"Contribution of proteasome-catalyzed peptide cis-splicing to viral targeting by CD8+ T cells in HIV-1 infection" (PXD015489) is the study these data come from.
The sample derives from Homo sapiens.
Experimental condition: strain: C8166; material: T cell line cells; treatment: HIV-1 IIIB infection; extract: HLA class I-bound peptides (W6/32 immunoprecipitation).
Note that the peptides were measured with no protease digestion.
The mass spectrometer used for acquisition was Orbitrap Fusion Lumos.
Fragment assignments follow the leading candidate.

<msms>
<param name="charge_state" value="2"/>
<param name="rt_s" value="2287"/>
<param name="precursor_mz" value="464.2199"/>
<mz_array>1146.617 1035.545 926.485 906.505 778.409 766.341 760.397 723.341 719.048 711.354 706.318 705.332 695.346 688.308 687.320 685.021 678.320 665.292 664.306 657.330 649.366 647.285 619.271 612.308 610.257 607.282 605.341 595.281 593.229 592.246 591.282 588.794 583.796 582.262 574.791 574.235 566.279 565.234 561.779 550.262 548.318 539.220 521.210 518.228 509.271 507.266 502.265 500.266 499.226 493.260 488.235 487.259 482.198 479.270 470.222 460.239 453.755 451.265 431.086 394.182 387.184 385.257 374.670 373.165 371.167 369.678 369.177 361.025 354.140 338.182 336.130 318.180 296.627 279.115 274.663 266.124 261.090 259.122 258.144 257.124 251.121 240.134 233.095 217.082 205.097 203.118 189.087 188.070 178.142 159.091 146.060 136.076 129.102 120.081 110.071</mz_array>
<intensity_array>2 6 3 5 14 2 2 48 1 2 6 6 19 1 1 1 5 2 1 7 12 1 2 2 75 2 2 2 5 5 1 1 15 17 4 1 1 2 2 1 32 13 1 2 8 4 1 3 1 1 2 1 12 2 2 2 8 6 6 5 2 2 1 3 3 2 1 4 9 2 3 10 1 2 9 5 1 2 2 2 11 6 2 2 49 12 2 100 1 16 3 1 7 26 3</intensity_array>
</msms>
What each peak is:
205.097 y1 +W
318.180 y2 +L
711.354 y6
217.082 b2 +SE
354.140 b3 +H
482.198 b4 +Q
539.220 b5 +G
610.257 b6 +A
723.341 b7 +L
336.130 b3-H2O
521.210 b5-H2O
592.246 b6-H2O
593.229 b6-NH3
296.627 b6-H2O^2
705.332 b7-H2O
706.318 b7-NH3
189.087 a2
582.262 a6
695.346 a7
257.124 int. QGA
394.182 int. HQGA
110.071 Imm-H
159.091 Imm-W
Candidate: SEHQGALW
Confidence in the match: very strong, 99%
Formula: C41H58N12O13
Share of listed intensity explained: 44%
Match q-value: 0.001
Protein match: Integrator complex subunit 1 (INTS1, Q8N201)
Residues: 1925-1932
Protein's organism: Homo sapiens
Residues whose order the peaks leave open: S1-E2